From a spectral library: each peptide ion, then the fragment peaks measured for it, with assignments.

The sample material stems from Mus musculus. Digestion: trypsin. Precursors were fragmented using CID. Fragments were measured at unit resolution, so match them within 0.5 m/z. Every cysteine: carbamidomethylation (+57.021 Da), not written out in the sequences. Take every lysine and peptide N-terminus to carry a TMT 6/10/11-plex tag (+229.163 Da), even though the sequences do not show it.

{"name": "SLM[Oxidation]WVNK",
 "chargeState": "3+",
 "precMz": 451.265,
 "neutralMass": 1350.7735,
 "ms2": [[245.65,377],[289.26,158],[295.19,500],[307.58,155],[308.59,146],[373.22,279],[376.22,663,"y(1)"],[377.18,210,"y(1) M+1"],[378.10,120],[382.31,618],[388.21,375,"y(4)++"],[392.12,537],[392.84,201],[401.60,128],[405.32,116],[406.31,135],[415.22,321],[416.05,354],[416.99,189],[417.81,2371],[419.13,676],[420.15,116],[423.08,125],[426.98,117],[430.22,460,"b(2)"],[431.15,441],[431.84,10000,"b(5)++"],[433.17,684],[434.35,190],[435.87,275],[438.14,192],[439.78,6538],[440.69,118],[441.90,718],[442.63,219],[443.56,215],[445.37,1731,"p-H2O+++"],[446.63,128],[473.20,299,"y(2)-NH3"],[474.99,142],[476.05,103],[488.88,508],[490.17,5415,"y(2)"],[491.14,1085,"y(2) M+1"],[568.18,352],[577.08,430,"b(3)"],[578.11,111,"b(3) M+1"],[589.14,329,"y(3)"],[598.31,280],[733.21,159],[763.18,653,"b(4)"],[764.07,271,"b(4) M+1"],[862.31,137]]}
Reliability: secure, 98%

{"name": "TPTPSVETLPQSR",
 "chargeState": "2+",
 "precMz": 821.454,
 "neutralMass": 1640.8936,
 "ms2": [[259.12,149],[287.13,618],[303.19,852,"a(1)"],[313.05,126],[330.09,136],[331.16,3352,"b(1)"],[332.17,217],[427.04,139],[453.12,151],[470.09,837,"y(4)-NH3"],[485.13,247],[487.10,1458,"y(4)"],[501.21,226,"a(3)"],[529.11,1168,"b(3)"],[530.07,128,"b(3) M+1"],[557.11,733,"y(10)++"],[557.81,147],[600.21,284,"y(5)"],[656.26,287,"y(12)++"],[701.15,1790,"y(6)"],[708.11,961],[713.13,288,"b(5)"],[715.78,141],[716.96,125],[725.15,163],[777.31,147],[784.27,172],[786.17,126],[790.23,295],[791.08,138],[793.15,228],[797.20,187],[799.34,7148],[803.50,616],[806.53,300],[812.33,8164],[830.10,549,"y(7)"],[929.33,328,"y(8)"],[941.20,1304,"b(7)"],[942.26,242,"b(7) M+1"],[1016.28,205,"y(9)"],[1042.25,437,"b(8)"],[1113.52,3059,"y(10)"],[1127.47,208,"a(9)"],[1137.42,400,"b(9)-H2O"],[1155.58,2786,"b(9)"],[1214.42,219,"y(11)"],[1267.31,253],[1293.40,295,"y(12)-H2O"],[1294.44,130],[1311.42,10000,"y(12)"],[1312.56,3552,"y(12) M+1"],[1412.47,591],[1413.41,166],[1448.41,323],[1449.42,280],[1451.43,221],[1452.47,130],[1467.40,318],[1483.48,334],[1484.47,634],[1485.43,367],[1486.48,439],[1487.50,378]]}
Reliability: secure, 99%

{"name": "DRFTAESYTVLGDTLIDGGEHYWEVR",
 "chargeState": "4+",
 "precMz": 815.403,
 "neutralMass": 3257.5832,
 "ms2": [[274.21,1681,"y(2)"],[445.38,999,"y(6)++"],[475.32,787,"b(6)++"],[567.01,6758,"y(9)++"],[589.14,1772,"y(4)"],[589.98,820,"y(4) M+1"],[590.72,759],[596.15,1241],[624.41,1047,"y(10)++"],[628.07,677],[641.82,981],[650.91,2460,"b(9)++"],[680.73,1129,"y(11)++"],[691.60,1924],[700.11,2465,"b(10)++"],[700.94,3672],[737.36,845,"y(12)++"],[752.06,1895,"y(5)"],[753.40,1072],[757.13,6548,"b(11)++"],[780.51,673],[785.47,1437,"b(12)++"],[787.64,870,"y(13)++"],[788.39,726],[789.43,1630],[794.16,671],[804.53,1326],[806.75,3098],[827.47,774],[836.55,2639],[843.14,5415,"b(13)++"],[865.33,730],[871.89,1035],[874.00,2267,"y(15)++"],[874.84,940],[884.53,2715],[885.48,958],[888.97,1426],[890.14,784],[891.10,2064],[893.50,3616,"b(14)++"],[894.48,1740],[930.02,686],[930.83,1479,"y(16)++"],[940.93,1129,"b(15)-H2O++"],[941.86,855],[943.87,670],[950.09,3916,"b(15)++"],[951.13,990],[953.22,1685],[990.41,978],[996.29,10000],[1006.71,1494,"b(16)++"],[1029.00,651],[1031.06,766],[1064.49,9165,"b(17)++"],[1132.26,883,"y(9)"],[1133.24,1357],[1185.61,1270,"b(20)++"],[1186.49,1259],[1247.26,1556,"y(10)"],[1248.30,2139],[1249.21,670],[1361.35,691]]}
Reliability: secure, 99%